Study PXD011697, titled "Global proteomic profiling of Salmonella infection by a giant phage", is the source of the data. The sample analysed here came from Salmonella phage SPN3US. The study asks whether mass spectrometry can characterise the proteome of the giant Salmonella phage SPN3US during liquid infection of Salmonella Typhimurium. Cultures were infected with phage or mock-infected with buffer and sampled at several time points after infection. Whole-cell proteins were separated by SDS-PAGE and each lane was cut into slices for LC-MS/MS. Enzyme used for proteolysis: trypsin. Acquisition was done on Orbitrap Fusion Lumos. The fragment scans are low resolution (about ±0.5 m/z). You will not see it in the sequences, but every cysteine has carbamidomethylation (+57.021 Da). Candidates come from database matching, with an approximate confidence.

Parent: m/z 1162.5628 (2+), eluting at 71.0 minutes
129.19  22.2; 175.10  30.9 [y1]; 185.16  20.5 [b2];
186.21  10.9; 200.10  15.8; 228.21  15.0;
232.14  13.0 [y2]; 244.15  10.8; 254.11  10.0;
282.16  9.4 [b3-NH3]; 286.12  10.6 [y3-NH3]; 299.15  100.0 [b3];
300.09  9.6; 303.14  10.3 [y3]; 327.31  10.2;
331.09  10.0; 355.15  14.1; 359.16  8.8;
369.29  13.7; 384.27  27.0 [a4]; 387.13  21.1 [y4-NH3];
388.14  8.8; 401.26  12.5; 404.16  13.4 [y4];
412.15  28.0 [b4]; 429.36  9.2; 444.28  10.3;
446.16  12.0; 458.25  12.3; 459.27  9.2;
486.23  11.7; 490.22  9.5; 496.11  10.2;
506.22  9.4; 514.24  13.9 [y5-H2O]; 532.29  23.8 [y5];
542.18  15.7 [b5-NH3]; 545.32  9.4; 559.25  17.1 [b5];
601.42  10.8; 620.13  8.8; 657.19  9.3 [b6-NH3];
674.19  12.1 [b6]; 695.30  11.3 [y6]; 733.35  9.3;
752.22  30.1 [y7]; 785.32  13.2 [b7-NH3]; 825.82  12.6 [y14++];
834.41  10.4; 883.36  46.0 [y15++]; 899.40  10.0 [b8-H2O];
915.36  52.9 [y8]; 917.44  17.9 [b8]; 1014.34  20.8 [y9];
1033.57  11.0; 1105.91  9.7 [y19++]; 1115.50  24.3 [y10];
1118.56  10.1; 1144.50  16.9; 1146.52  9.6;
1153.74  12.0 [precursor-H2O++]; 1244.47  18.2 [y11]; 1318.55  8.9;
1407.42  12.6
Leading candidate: IANLFDKDYETVYGYQTAGR
Confidence in the match: secure
Formula: C105H154N26O34 | Precursor error: -0.4 ppm | Matched intensity: 63% | Neutral mass: 2323.111 Da | Order taken from the database: K7-D8